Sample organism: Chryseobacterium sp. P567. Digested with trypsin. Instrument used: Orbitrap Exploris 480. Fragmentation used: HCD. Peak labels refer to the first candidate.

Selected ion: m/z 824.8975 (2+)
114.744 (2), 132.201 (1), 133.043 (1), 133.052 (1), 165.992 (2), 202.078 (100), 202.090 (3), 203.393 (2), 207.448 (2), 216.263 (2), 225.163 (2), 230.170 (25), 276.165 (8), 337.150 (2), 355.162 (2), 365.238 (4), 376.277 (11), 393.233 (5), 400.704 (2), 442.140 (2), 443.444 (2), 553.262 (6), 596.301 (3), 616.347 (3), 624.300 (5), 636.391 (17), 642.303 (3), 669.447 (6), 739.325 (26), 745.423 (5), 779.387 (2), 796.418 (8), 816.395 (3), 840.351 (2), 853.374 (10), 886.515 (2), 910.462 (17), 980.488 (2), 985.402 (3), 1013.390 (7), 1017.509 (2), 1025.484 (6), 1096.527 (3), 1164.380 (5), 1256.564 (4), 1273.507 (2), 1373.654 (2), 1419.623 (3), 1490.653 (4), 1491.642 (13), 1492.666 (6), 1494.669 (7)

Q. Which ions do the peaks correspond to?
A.
376.28	y1
636.39	y3
796.42	y4
910.46	y5
1025.48	y6
1096.53	y7
1256.56	y8
393.23	b1
553.26	b2
624.30	b3
739.33	b4
853.37	b5
1013.39	b6
1273.51	b8
779.39	y4-NH3
365.24	a1
596.30	a3
985.40	a6
816.40	precursor-NH3++
133.04	C(cam) immonium
230.17	tag ion

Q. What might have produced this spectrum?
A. (tmt)-YC(cam)AN(deam)NC(cam)PYK(tmt) - confident

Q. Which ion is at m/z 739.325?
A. mz=739.325; ion=b4; description=the first 4 residues (YCAN), charge 1+

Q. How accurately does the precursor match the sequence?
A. Taking 824.8968 as the calculated m/z, the error equals +0.8 ppm.